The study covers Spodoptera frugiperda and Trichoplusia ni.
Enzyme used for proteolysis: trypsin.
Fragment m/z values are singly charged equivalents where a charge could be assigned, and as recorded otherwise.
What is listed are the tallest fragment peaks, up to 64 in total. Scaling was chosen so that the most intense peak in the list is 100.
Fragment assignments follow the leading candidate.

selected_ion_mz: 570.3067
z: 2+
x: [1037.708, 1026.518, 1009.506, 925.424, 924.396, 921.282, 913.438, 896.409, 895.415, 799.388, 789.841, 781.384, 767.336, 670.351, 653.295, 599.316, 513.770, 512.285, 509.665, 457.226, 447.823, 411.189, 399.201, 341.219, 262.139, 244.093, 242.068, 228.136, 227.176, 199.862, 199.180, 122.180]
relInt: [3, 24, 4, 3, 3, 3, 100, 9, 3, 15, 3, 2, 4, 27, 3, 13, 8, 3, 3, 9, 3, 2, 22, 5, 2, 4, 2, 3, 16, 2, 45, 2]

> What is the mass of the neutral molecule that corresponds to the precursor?
It comes to 1138.599 Da, via (m/z − 1.00728) × 2.

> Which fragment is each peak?
y2	262.139
y3	399.201
y4	512.285
y5	599.316
y6	670.351
y7	799.388
y8	913.438
y8^2+	457.226
y9	1026.518
y9^2+	513.770
b2	227.176
b3	341.219
y7-18	781.384
y8-18	895.415
y8-17	896.409
y9-17	1009.506
a2	199.180
int(LN)	228.136
int(NE)	244.093

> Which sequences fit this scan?
ILNEASIHDK, probability 99%

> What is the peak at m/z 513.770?
The ion y9^2+ gives the peak at m/z 513.770; it corresponds to the last 9 residues (LNEASIHDK), charge 2+.